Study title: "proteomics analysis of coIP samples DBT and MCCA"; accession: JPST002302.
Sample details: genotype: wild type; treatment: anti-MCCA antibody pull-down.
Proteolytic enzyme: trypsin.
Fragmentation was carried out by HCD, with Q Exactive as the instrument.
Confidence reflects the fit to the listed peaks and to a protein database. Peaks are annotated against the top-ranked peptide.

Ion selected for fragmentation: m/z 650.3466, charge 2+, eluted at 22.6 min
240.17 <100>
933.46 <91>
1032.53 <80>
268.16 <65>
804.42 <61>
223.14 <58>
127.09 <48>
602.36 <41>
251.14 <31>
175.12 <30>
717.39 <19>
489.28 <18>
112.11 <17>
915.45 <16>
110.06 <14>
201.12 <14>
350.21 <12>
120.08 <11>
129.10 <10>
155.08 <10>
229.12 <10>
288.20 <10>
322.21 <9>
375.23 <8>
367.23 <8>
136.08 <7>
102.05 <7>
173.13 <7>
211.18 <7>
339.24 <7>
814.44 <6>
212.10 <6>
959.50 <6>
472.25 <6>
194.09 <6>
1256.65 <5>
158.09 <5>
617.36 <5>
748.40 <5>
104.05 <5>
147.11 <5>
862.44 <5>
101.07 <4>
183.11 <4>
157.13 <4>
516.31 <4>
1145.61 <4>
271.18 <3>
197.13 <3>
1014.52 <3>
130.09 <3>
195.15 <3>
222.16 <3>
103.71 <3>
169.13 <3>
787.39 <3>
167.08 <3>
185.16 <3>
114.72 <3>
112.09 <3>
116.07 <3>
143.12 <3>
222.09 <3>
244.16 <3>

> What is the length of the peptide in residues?
The peptide has 11 residues.

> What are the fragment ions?
175.12 y1 +R; 288.20 y2 +L; 375.23 y3 +S; 489.28 y4 +N; 602.36 y5 +I; 717.39 y6 +D; 804.42 y7 +S; 933.46 y8 +E; 1032.53 y9 +V; 1145.61 y10 +L; 155.08 b1 +[Delta:H(2)C(2)]-Q; 268.16 b2 +L; 367.23 b3 +V; 158.09 y1-NH3; 271.18 y2-NH3; 472.25 y4-NH3; 787.39 y7-NH3; 915.45 y8-H2O; 1014.52 y9-H2O; 251.14 b2-NH3; 350.21 b3-NH3; 127.09 a1; 240.17 a2; 339.24 a3; 173.13 int SL-CO; 183.11 int SL-H2O; 201.12 int SL; 229.12 int VE; 101.07 Imm-Q; 102.05 Imm-E; 112.09 Imm-R-NH3

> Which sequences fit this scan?
[Delta:H(2)C(2)]-QLVESDINSLR (prob. 0.90)

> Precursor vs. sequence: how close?
The calculated m/z comes out at 650.3488, for an error of -3.4 ppm.